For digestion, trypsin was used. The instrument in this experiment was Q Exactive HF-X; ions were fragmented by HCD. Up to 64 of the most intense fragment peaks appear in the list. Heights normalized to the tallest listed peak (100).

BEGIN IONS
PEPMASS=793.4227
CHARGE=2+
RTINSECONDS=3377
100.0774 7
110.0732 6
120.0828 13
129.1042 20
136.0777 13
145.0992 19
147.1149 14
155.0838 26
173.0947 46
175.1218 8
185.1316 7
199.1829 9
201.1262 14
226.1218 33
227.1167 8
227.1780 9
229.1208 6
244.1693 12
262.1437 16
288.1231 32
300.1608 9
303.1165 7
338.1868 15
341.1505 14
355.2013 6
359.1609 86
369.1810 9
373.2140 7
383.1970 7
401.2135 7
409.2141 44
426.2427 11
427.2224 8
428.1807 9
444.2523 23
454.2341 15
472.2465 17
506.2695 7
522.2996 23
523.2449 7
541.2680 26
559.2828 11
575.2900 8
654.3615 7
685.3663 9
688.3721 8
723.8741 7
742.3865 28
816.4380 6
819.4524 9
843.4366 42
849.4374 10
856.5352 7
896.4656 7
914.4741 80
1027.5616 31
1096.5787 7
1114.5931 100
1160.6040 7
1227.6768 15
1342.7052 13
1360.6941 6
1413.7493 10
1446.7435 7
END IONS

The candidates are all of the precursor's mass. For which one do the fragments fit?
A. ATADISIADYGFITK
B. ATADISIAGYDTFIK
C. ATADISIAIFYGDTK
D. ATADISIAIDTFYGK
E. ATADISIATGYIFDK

E = ATADISIATGYIFDK. Matched b and y ions: 12 for A, 12 for B, 12 for C, 12 for D and 17 for E.

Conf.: firm, 99%
Annotated peaks: 120.0828: F immonium, 129.1042: y1-18, 136.0777: Y immonium, 145.0992: a2, 147.1149: y1, 155.0838: b2-18, 173.0947: b2, 185.1316: internal-IA, 201.1262: internal-IS, 226.1218: b3-18, 229.1208: internal-DI, 262.1437: y2, 288.1231: internal-TAD, 300.1608: internal-ADI, 341.1505: b4-18, 359.1609: b4, 373.2140: internal-SIAT, 409.2141: y3, 444.2523: a5, 454.2341: b5-18, 472.2465: b5, 522.2996: y4, 541.2680: b6-18, 559.2828: b6, 654.3615: b7-18, 685.3663: y5, 742.3865: y6, 843.4366: y7, 896.4656: y8-18, 914.4741: y8, 1027.5616: y9, 1096.5787: y10-18, 1114.5931: y10, 1227.6768: y11, 1342.7052: y12, 1413.7493: y13